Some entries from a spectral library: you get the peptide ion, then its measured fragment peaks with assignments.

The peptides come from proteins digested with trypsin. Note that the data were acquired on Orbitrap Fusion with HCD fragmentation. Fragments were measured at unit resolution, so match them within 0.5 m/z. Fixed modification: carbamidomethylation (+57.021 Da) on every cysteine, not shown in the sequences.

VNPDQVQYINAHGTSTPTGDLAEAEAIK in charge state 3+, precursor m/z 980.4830
[
129.08; 6 [y(1)-H2O]
169.03; 6
197.09; 6 [b(2)-NH3]
213.12; 6
214.07; 17 [b(2)]
331.19; 5 [y(3)]
341.15; 21
342.22; 5
440.16; 9
531.26; 6 [y(5)]
554.17; 7 [b(5)]
568.28; 10
607.95; 15 [y(12) 2+]
653.45; 5 [b(6)]
663.31; 6
731.34; 10 [y(7)]
739.67; 6
747.59; 5
748.36; 4
757.57; 5
762.16; 5
785.67; 5
832.82; 6
841.85; 4
844.55; 6 [y(8)]
848.36; 7
849.56; 7 [y(17) 2+]
879.67; 5
880.88; 8
887.01; 5
897.90; 11
903.87; 19
904.80; 6
909.76; 100 [y(26) 3+]
910.85; 12
942.13; 22 [y(19) 2+]
972.14; 6
998.92; 32 [y(20) 2+]
1016.44; 6 [y(10)]
1071.24; 6
1079.88; 7 [y(21) 2+]
1080.67; 32
1127.19; 4
1134.83; 5
1135.47; 12 [y(22)-H2O 2+ or y(22)-NH3 2+]
1136.18; 26
1144.36; 35 [y(22) 2+]
1145.17; 13
1154.81; 4
1184.85; 6
1193.84; 34 [y(23) 2+]
1194.65; 7
1199.12; 5
1214.63; 27 [y(12)]
1215.57; 16 [y(12) M+1]
1249.42; 12 [y(24)-NH3 2+]
1257.92; 8 [y(24) 2+]
1258.63; 6
1315.77; 19 [y(13)]
1355.76; 7
1363.99; 35 [y(26) 2+]
1364.69; 19
1560.73; 6 [y(16)]
1561.75; 6 [y(16) M+1]
]
Assignment confidence: high

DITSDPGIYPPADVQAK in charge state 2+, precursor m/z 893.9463
[
129.05; 16 [y(1)-H2O]
183.15; 6
184.97; 9
201.11; 19 [a(2) or y(2)-NH3]
218.06; 8 [y(2)]
229.15; 27 [b(2)]
268.10; 15
286.10; 12
304.13; 14
312.21; 7 [b(3)-H2O]
321.05; 8
330.16; 13 [b(3)]
346.17; 8 [y(3)]
381.08; 10
383.13; 9
403.17; 6
431.23; 11
442.21; 6
445.37; 13 [y(4)]
514.28; 8 [b(5)-H2O]
532.34; 10 [b(5)]
560.50; 7 [y(5)]
608.61; 9
628.50; 13 [y(12) 2+]
629.14; 7 [b(6)]
657.05; 8
666.17; 6
668.28; 9 [b(7)-H2O]
675.64; 7
679.44; 6
699.21; 7
728.36; 15 [y(7)]
729.51; 8
731.83; 7
735.32; 6
748.70; 10
756.27; 6
758.48; 9
765.53; 8
767.41; 7
771.51; 9
774.22; 37
781.17; 8
786.21; 12
793.74; 8
799.39; 19 [b(8)]
800.50; 7 [b(8) M+1]
819.32; 6
825.47; 100 [y(8)]
826.43; 61 [y(8) M+1]
827.53; 11
872.93; 8
885.14; 6 [precursor-H2O 2+]
885.84; 9
963.53; 12
988.46; 42 [y(9)]
989.47; 50
1023.07; 14
1158.63; 6 [y(11)]
1255.60; 32 [y(12)]
1256.70; 48
1257.72; 11
1334.62; 8
1559.64; 7
]
Assignment confidence: high